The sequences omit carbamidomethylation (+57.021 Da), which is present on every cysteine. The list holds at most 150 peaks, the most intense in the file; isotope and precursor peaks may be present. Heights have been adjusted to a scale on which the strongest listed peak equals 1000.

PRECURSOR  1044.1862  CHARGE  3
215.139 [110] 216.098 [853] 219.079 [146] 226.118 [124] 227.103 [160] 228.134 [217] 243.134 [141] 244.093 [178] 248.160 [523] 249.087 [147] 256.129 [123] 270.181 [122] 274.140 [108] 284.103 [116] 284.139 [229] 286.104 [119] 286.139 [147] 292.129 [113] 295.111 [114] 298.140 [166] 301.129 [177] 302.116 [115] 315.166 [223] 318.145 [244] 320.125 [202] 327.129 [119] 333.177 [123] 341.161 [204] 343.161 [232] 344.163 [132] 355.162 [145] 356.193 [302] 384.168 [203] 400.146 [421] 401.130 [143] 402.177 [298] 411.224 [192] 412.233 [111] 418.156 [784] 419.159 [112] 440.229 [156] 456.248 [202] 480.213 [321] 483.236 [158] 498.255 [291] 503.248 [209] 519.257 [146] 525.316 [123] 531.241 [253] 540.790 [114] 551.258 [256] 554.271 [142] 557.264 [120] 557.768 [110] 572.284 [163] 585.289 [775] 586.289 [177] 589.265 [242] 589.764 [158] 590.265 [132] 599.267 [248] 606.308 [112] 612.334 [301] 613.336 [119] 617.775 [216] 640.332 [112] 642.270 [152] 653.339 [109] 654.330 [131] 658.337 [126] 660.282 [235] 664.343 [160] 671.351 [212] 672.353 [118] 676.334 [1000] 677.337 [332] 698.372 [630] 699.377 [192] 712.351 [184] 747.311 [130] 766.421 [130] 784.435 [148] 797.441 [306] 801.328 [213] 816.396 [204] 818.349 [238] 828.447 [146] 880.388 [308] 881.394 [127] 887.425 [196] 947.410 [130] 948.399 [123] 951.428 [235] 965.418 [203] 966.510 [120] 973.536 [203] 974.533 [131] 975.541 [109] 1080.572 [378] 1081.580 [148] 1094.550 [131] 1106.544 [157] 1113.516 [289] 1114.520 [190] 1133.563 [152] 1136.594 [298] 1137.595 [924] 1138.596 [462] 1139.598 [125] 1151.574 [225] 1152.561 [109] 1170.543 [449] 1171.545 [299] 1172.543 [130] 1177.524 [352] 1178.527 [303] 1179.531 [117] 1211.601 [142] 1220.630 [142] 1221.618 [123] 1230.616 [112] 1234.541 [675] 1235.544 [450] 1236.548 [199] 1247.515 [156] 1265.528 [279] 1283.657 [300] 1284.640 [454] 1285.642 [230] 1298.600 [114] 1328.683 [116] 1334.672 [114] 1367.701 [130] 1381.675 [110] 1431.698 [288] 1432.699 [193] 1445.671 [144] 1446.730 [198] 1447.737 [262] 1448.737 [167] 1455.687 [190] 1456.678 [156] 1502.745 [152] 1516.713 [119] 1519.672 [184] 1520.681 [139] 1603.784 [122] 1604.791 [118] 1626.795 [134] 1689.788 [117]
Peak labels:
m/z 228.134: internal-GLG
m/z 270.181: internal-VAV
m/z 284.103: b2-17
m/z 286.139: internal-LGD
m/z 298.140: internal-PEA
m/z 301.129: b2
m/z 302.116: internal-GM[Oxidation]P
m/z 315.166: y3-18
m/z 333.177: y3
m/z 343.161: internal-GLGD
m/z 344.163: internal-M[Oxidation]PV
m/z 355.162: internal-GPEA
m/z 384.168: b3-18
m/z 402.177: b3
m/z 480.213: y4
m/z 483.236: b4-18
m/z 554.271: b5-18
m/z 557.264: y11-64^2+
m/z 557.768: y11-64^2+ isotope
m/z 572.284: b5
m/z 589.265: y11^2+
m/z 589.764: y11^2+ isotope
m/z 590.265: y11^2+ 2nd isotope
m/z 612.334: y6-64
m/z 613.336: y6-64 isotope
m/z 617.775: y12^2+
m/z 653.339: b6-18
m/z 654.330: b6-17
m/z 671.351: b6
m/z 672.353: b6 isotope
m/z 676.334: y6
m/z 677.337: y6 isotope
m/z 766.421: b7-18
m/z 784.435: b7
m/z 816.396: y8-64
m/z 880.388: y8
m/z 881.394: y8 isotope
m/z 887.425: y9-64
m/z 951.428: y9
m/z 1170.543: y12-64
m/z 1171.545: y12-64 isotope
m/z 1172.543: y12-64 2nd isotope
m/z 1177.524: y11
m/z 1178.527: y11 isotope
m/z 1179.531: y11 2nd isotope
m/z 1211.601: b12-18
m/z 1234.541: y12
m/z 1235.544: y12 isotope
m/z 1236.548: y12 2nd isotope
m/z 1328.683: b13
m/z 1455.687: y15-64
m/z 1456.678: y15-64 isotope
m/z 1519.672: y15
m/z 1520.681: y15 isotope
m/z 1689.788: y17
Likeliest peptide: WNTVAVITDGTAVLGLGDIGPEAGM[Oxidation]PVM[Oxidation]EGK
Conf.: 0.90
Calculated mass: 3129.5362 Da; Error: +0.2 ppm; Bonds covered: 15 of 30; Protein: NAD-dependent malic enzyme (Cst_c27250, L7VN81); Observed mass: 3129.537 Da; Order not fixed by the main ion series: W1-N2, V4-A5, T8-V13, G15-L16, G17-I19, P21-E22, G24-M25, P26-V27, E29-K31

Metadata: Conditions of this sample: organism: SEM1b microbial consortium (Ruminiclostridium thermocellum, Coprothermobacter proteolyticus, Methanothermobacter thermautotrophicus and others); material: cells from culture; medium: spruce cellulose medium; time: 23 h. Proteolysis: trypsin. MS/MS on Q Exactive, fragmentation by HCD.